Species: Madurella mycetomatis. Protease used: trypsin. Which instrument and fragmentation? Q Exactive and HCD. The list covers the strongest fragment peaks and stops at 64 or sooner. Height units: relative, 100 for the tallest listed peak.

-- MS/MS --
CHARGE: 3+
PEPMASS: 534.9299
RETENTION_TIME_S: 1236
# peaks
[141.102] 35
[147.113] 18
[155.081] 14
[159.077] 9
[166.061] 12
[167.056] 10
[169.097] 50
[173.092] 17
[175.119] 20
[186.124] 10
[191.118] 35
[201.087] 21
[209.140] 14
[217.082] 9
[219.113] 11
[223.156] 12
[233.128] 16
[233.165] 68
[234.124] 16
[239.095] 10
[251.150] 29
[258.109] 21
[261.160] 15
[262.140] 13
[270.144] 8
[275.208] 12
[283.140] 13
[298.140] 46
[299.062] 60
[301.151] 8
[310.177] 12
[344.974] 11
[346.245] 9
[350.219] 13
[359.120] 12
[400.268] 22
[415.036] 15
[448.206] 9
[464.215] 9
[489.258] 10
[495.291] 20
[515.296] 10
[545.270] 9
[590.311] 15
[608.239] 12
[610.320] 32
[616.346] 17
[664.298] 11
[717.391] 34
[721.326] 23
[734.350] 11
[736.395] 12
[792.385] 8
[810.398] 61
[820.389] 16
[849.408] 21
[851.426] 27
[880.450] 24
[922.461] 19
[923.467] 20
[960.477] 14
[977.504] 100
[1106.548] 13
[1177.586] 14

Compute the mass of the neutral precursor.
The expression (m/z − 1.00728) × 3 evaluates to 1601.768 Da.

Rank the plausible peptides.
#1 GAEAPAEPYTTDRPK	99%

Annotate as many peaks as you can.
147.113 is y(1) | 258.109 is b(3) | 298.140 is internal EAP | 400.268 is y(3) | 489.258 is y(8) 2+ | 515.296 is y(4) | 545.270 is y(9)-NH3 2+ | 616.346 is y(5) | 717.391 is y(6) | 734.350 is internal PYTTDR | 880.450 is y(7) | 960.477 is y(8)-NH3 | 977.504 is y(8) | 1106.548 is y(9) | 1177.586 is y(10)

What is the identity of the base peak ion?
At m/z 977.504: y(8), corresponding to the last 8 residues (PYTTDRPK), charge 1+.

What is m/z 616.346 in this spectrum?
m/z 616.346 is y(5): the last 5 residues (TDRPK), charge 1+.